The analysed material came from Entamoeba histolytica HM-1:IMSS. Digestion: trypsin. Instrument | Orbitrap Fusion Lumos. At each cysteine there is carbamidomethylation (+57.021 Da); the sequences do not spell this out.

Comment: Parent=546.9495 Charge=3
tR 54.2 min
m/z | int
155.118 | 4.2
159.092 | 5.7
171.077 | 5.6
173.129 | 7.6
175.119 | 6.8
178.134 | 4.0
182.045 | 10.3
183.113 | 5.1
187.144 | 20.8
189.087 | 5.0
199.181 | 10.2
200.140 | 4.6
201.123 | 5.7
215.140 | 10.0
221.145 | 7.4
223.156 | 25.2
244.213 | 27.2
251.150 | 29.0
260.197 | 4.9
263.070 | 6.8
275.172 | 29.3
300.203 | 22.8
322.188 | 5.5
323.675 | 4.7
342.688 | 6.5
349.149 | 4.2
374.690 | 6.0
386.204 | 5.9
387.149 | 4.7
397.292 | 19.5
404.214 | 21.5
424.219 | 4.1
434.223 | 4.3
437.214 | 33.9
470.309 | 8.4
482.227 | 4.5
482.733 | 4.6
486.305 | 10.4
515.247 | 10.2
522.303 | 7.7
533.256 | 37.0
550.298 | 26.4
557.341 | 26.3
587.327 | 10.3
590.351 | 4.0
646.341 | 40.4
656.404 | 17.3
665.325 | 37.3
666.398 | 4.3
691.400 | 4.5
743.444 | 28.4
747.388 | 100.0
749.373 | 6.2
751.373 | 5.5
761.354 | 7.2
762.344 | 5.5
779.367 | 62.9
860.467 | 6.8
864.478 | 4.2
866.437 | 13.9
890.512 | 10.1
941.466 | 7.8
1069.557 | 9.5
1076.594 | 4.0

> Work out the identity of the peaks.
187.144 int IT-CO, 200.140 y2-H2O+, 201.123 y2-NH3+, 215.140 int IT, 223.156 a2+, 251.150 b2+, 275.172 y3+, 322.188 b3+, 323.675 y6++, 386.204 y4-H2O+, 387.149 int EEGA, 404.214 y4+, 437.214 b4+, 515.247 y5-H2O+, 522.303 a5+, 533.256 y5+, 550.298 b5+, 646.341 y6+, 665.325 b6+, 747.388 y7+, 751.373 a7+, 761.354 b7-H2O+, 762.344 b7-NH3+, 779.367 b7+, 860.467 y8+

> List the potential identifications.
HIADIDNITIEEGAK
Confidence: 0.99

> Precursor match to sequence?
Taking 546.9493 as the calculated m/z, the error equals +0.4 ppm.